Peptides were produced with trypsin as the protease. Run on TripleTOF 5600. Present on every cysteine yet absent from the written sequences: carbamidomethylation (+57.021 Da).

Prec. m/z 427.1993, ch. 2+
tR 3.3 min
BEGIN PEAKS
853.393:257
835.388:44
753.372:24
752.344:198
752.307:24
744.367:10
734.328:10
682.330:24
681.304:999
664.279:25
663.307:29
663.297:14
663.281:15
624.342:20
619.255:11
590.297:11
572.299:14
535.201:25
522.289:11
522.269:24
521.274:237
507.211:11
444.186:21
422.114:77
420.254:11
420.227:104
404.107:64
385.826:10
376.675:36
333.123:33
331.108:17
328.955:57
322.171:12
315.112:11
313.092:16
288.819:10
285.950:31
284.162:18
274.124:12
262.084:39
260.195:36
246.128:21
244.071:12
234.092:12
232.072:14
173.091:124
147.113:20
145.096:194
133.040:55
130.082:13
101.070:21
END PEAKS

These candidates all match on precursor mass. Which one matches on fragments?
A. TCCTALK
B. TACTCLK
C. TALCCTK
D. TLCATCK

It's B: TACTCLK.

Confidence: 90%
Alternative assignments: TACTCIK | 10%
Interpreted peaks, taking the likeliest candidate: 145.096 = a2 | 147.113 = y1 | 173.091 = b2 | 234.092 = internal CT-CO | 246.128 = internal CL-CO | 260.195 = y2 | 262.084 = internal CT | 274.124 = internal CL | 315.112 = b3-H2O | 333.123 = b3 | 376.675 = y6 2+ | 404.107 = internal CTC-H2O | 420.227 = y3 | 422.114 = internal CTC | 521.274 = y4 | 535.201 = internal CTCL | 663.297 = y5-H2O | 664.279 = y5-NH3 | 681.304 = y5 | 734.328 = y6-H2O | 752.344 = y6 | 853.393 = precursor